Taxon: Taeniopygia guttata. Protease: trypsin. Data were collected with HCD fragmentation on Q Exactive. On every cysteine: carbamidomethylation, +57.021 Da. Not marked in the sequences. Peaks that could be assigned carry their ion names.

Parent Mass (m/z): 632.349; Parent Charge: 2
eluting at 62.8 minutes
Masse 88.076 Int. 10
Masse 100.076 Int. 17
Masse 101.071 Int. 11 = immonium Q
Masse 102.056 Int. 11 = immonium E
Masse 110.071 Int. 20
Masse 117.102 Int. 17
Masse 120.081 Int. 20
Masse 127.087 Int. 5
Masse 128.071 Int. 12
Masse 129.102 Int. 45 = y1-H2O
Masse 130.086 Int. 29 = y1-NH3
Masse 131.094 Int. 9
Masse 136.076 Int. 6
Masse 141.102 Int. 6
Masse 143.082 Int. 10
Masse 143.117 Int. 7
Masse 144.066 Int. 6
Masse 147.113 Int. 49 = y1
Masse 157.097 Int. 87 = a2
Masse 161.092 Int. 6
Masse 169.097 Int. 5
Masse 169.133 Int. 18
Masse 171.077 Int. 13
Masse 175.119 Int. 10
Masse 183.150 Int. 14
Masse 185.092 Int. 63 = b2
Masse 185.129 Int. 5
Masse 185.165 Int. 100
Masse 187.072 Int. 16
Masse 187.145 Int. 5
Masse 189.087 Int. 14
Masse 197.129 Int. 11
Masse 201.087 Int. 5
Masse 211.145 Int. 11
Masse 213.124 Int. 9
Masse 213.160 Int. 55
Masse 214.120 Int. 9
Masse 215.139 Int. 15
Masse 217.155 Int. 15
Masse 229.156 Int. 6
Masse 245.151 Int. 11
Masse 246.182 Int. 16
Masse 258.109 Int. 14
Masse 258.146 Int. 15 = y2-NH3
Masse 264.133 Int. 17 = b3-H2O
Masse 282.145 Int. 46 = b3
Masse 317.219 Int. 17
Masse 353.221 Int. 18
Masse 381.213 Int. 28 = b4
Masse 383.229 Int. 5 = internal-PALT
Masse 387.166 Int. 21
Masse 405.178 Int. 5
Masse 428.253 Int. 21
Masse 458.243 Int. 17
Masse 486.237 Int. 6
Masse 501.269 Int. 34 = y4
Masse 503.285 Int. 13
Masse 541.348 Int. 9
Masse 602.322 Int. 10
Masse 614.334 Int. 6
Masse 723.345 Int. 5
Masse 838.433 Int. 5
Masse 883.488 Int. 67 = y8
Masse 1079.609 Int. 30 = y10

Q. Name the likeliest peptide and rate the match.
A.
- SPPVPALTPEQK 0.98